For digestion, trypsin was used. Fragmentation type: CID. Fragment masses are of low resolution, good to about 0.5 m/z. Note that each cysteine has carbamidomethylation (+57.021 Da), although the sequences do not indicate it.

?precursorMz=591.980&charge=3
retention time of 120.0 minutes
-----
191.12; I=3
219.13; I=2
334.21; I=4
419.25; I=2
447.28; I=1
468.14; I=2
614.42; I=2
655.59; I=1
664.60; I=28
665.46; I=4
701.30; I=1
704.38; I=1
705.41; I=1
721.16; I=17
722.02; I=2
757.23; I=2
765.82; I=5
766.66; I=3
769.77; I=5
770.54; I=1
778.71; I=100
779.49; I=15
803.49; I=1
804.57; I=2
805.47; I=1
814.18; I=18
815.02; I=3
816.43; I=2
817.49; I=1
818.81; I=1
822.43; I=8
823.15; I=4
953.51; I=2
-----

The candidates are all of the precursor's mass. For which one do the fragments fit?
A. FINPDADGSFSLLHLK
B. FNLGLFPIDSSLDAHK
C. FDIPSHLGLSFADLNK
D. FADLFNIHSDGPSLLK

The answer is D.

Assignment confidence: 0.99
Fragment ions: 778.71 (y14 2+), 664.60 (y12 2+), 814.18 (y15 2+), 721.16 (y13 2+), 334.21 (b3), 191.12 (a2), 816.43 (y8), 219.13 (b2), 953.51 (y9), 614.42 (y6), 447.28 (b4), 817.49 (y8 isotope)